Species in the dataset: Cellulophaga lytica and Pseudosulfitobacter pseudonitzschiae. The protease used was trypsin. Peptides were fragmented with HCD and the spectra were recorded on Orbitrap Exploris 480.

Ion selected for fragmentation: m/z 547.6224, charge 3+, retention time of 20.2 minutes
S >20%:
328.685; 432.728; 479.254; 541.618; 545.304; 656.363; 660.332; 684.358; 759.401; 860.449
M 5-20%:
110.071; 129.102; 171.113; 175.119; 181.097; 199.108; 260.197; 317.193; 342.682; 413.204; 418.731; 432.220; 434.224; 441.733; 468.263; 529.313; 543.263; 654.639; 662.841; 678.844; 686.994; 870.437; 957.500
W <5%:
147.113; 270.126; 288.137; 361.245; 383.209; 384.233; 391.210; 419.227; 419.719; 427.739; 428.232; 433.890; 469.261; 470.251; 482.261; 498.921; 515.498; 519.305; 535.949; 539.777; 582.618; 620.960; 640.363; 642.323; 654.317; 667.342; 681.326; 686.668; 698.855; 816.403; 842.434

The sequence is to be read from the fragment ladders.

A neutral mass of 1639.845 Da follows from the precursor at m/z 547.6224 with charge 3+.

y series, read from the C-terminus, beginning at water plus a proton (19.018):
y1 175.119: +156.101 = R
y3 317.193: +142.074 = possibly A + A
y4 432.220: +115.027 = D
y5 545.304: +113.084 = L/I
y6 660.332: +115.028 = D
y7 759.401: +99.069 = V
y8 860.449: +101.048 = T
y9 957.500: +97.051 = P
Going from the last y ion to the whole peptide (MH+): 683.35 = an unassigned stretch

b ions in order from the N-terminus, measured from a proton (1.007):
b(n) 384.233: +383.226 = an unassigned stretch
b(n) 684.358: +300.125 = maybe H + Y, or N + W; order not shown

Combined: [gap 383.226][gap 300.125]PTVDLD[gap 142.074]R. These steps give only the mass of each gap. L = Leu or Ile.

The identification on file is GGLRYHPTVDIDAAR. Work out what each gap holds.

383.226: GGLR, 383.228 by calculation
300.125: YH, 300.122 by calculation
142.074: AA, 142.074 by calculation
Whole peptide: calculated 1639.843 Da, measured 1639.845.

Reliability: 99%
Labelled peaks: 110.071 -> imm. H, 171.113 -> int. GL, 175.119 -> y1, 181.097 -> int. PT-H2O, 199.108 -> int. PT, 317.193 -> y3, 342.682 -> b6²⁺, 384.233 -> b4, 391.210 -> b7²⁺, 413.204 -> int. PTVD, 432.220 -> y4, 432.728 -> b8-H2O²⁺, 441.733 -> b8²⁺, 470.251 -> y9-H2O²⁺, 479.254 -> y9²⁺, 482.261 -> b9-H2O²⁺, 539.777 -> b10-H2O²⁺, 541.618 -> prec-H2O³⁺, 545.304 -> y5, 642.323 -> y6-H2O, 654.317 -> b12-NH3²⁺, 656.363 -> a6, 660.332 -> y6, 662.841 -> b12²⁺, 684.358 -> b6, 698.855 -> y12-NH3²⁺, 759.401 -> y7, 842.434 -> y8-H2O, 860.449 -> y8, 957.500 -> y9